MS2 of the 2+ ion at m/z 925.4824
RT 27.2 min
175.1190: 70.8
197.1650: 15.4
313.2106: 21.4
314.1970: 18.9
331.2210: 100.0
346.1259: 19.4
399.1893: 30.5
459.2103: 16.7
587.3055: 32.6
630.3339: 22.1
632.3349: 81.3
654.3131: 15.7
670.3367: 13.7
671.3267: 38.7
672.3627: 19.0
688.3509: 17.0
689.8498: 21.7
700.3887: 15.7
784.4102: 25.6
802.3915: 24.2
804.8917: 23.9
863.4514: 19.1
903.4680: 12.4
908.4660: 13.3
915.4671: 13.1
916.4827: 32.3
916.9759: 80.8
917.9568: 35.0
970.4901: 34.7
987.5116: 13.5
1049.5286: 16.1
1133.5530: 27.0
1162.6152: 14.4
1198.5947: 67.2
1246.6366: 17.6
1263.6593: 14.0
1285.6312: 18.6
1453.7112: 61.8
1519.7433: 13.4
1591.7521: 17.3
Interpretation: KITEDLYWIGANDRR
Match confidence: near certain
Modifications: none; Theoretical neutral mass: 1848.9482 Da; Intensity explained: 70%; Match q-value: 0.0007; Protein's organism: Fusobacterium nucleatum; Order not shown by the fragments: K1-I2, T3-E4, G10-D13
Ions assigned: {"175.1190": "y1", "313.2106": "y2-H2O", "314.1970": "y2-NH3", "331.2210": "y2", "346.1259": "internal TED", "459.2103": "internal ITED", "587.3055": "b5", "632.3349": "y10^2", "670.3367": "y6-H2O", "671.3267": "y6-NH3", "688.3509": "y6", "689.8498": "y11^2", "700.3887": "b6", "784.4102": "y7-NH3", "804.8917": "y13^2", "863.4514": "b7", "916.4827": "prec-H2O^2", "916.9759": "prec-NH3^2", "970.4901": "y8-NH3", "987.5116": "y8", "1049.5286": "b8", "1133.5530": "y9-NH3", "1162.6152": "b9", "1246.6366": "y10-NH3", "1263.6593": "y10", "1519.7433": "b13", "1591.7521": "y13-NH3"}

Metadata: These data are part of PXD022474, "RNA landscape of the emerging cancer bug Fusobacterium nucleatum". The sample analysed here came from Fusobacterium nucleatum subsp. nucleatum ATCC 23726. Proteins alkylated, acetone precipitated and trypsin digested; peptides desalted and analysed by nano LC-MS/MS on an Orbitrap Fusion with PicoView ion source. Sample details: strain: ATCC 23726. Proteins were proteolysed with trypsin. The spectra come from Orbitrap Fusion, and fragmentation was by HCD.